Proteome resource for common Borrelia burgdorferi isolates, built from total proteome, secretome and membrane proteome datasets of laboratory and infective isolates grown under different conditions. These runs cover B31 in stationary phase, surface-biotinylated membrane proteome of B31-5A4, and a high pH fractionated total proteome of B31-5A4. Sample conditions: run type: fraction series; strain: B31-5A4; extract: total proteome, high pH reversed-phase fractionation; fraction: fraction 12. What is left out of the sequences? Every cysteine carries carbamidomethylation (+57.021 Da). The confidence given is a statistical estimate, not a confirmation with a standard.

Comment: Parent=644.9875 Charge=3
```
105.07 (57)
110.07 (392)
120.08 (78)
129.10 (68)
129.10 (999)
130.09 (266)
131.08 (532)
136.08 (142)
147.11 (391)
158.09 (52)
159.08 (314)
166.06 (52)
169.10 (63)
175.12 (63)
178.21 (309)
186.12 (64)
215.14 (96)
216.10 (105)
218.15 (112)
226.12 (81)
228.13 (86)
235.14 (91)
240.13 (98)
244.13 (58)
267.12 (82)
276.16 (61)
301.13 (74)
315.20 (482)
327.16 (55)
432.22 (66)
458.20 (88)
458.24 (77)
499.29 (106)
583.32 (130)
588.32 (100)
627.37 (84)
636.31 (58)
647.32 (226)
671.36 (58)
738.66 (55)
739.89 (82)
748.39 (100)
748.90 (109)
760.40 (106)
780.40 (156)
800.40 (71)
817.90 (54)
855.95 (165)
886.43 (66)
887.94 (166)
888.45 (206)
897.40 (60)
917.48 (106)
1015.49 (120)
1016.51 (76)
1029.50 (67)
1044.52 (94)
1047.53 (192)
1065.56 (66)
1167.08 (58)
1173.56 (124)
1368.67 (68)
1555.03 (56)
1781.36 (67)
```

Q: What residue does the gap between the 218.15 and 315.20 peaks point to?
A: Subtraction gives 97.05, which matches the residue mass of proline (P) (97.05).

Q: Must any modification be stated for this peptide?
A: Yes. Modification list: oxidation on M14.

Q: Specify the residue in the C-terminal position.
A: Lysine, written K.

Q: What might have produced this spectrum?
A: SASQNVRTAEELGM[+15.9949]QPAK (confident)

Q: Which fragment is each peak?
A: y1-H2O (129.10); y1-NH3 (130.09); a2 (131.08); y1 (147.11); b2 (159.08); y2 (218.15); y3 (315.20); b9(2+) (458.24); y6-CH4SO (583.32); y6 (647.32); y14-CH4SO(2+) (748.39); y14-CH4SO(2+)+i (748.90); y7 (760.40); y14(2+) (780.40); y16-CH4SO(2+) (855.95); y16(2+) (887.94); y16(2+)+i (888.45); a10 (1016.51); b10 (1044.52); b11 (1173.56)

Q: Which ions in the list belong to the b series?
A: b2, b9, b10 and b11.

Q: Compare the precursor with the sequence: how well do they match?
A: The computed m/z is 644.9863; the error is therefore +1.9 ppm.

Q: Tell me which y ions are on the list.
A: y1, y2, y3, y6, y7, y14 and y16.

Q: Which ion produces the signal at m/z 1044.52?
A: At m/z 1044.52 the ion is b10, which denotes the first 10 residues (SASQNVRTAE), charge 1+.